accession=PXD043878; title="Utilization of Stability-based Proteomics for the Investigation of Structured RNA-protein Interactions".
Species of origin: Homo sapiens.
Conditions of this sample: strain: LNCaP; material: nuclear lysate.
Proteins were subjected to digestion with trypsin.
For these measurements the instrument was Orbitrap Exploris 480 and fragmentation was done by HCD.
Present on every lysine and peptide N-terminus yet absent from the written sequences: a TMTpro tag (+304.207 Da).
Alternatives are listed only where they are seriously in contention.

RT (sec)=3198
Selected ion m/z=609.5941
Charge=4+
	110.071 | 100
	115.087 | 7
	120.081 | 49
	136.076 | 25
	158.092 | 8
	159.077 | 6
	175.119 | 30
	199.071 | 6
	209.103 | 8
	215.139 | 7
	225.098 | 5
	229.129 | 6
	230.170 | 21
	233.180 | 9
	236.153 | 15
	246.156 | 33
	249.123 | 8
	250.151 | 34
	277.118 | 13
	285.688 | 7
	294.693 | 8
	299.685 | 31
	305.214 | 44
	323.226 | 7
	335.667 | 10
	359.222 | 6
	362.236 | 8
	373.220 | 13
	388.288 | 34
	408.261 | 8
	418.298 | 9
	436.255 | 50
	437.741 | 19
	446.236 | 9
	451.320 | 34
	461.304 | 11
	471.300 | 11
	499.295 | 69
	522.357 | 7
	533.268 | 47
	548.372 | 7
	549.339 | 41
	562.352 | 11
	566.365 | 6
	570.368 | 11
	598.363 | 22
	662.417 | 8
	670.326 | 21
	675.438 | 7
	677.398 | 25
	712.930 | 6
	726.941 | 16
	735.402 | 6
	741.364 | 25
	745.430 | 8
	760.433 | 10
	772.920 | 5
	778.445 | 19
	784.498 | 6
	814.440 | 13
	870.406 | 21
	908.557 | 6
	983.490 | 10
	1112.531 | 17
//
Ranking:
1) MLQTLKELEAHSAEAR (confident)
Elemental formula: C93[13C]14H181N25[15N]4O32S
Monoisotopic mass: 2434.3499 Da
Matched intensity: 52%
Backbone bonds with an ion: 14 of 15
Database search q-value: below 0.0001
Protein match: Myb-binding protein 1A (MYBBP1A, Q9BQG0)
Position in protein: 576-591
Taxon: Homo sapiens
Precursor neutral mass: 2434.347 Da
Order not fixed by the main ion series: A13-E14
Peak identities:
110.071,imm(H)
436.255,b1+
533.268,y5+
305.214,cleaved tag
549.339,b2+
246.156,y2+
175.119,y1+
741.364,y7+
677.398,b3+
670.326,y6+
870.406,y8+
778.445,b4+
1112.531,y10+
726.941,b7++
562.352,int(KE)
335.667,y6++
983.490,y9+
760.433,b4-H2O+
446.236,y4+
158.092,y1-NH3+
209.103,int(AH)
662.417,b6++
408.261,a1+
675.438,int(LKE)
215.139,int(TL)
159.077,int(SA)
229.129,y2-NH3+
772.920,y11++
225.098,int(HS)